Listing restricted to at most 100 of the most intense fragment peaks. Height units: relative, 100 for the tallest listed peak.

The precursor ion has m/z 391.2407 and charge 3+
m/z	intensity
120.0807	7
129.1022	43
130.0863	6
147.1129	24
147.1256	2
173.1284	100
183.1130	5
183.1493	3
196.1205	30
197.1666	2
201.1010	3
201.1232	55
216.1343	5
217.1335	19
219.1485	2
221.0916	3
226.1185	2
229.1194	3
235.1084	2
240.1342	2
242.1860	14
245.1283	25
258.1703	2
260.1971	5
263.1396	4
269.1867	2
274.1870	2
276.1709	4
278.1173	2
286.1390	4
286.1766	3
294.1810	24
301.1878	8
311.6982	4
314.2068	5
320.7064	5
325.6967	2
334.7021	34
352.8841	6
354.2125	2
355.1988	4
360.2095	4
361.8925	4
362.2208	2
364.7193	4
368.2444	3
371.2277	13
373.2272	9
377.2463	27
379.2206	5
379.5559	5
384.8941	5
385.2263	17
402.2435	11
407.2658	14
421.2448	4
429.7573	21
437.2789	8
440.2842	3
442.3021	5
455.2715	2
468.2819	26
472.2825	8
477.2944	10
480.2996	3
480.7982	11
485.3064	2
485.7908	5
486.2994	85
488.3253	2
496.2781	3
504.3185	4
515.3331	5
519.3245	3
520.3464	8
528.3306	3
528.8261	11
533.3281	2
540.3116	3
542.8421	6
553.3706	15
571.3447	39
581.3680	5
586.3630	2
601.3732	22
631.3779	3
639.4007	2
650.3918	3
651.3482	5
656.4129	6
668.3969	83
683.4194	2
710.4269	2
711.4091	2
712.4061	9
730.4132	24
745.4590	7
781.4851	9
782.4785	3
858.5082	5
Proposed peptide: SLIKEPLPFK
Chance of being right: 99%
Other possibilities: n/a
PTMs: none; Formula: C57H94N12O14; Mass error: -0.8 ppm; Matched intensity: 71%; Observed mass: 1170.700 Da
Peak identities: 120.0807 is imm F | 129.1022 is y1-H2O | 130.0863 is y1-NH3 | 147.1129 is y1 | 173.1284 is a2 | 183.1130 is b2-H2O | 196.1205 is y3²⁺ | 201.1232 is b2 | 217.1335 is internal PF-CO | 242.1860 is internal IK | 245.1283 is internal PF | 276.1709 is y2-H2O | 286.1766 is b5²⁺ | 294.1810 is y2 | 301.1878 is y5²⁺ | 314.2068 is b3 | 325.6967 is b6-H2O²⁺ | 334.7021 is b6²⁺ | 355.1988 is internal KEP | 371.2277 is internal IKE | 421.2448 is y7-NH3²⁺ | 429.7573 is y7²⁺ | 442.3021 is b4 | 468.2819 is internal IKEP | 477.2944 is y8-H2O²⁺ | 486.2994 is y8²⁺ | 504.3185 is y4 | 542.8421 is y9²⁺ | 571.3447 is b5 | 601.3732 is y5 | 650.3918 is b6-H2O | 668.3969 is b6 | 712.4061 is y6-H2O | 730.4132 is y6 | 781.4851 is b7 | 858.5082 is y7

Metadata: Conditions of this sample: run type: standard. Fragmentation technique: HCD. The peptides are synthetic standards.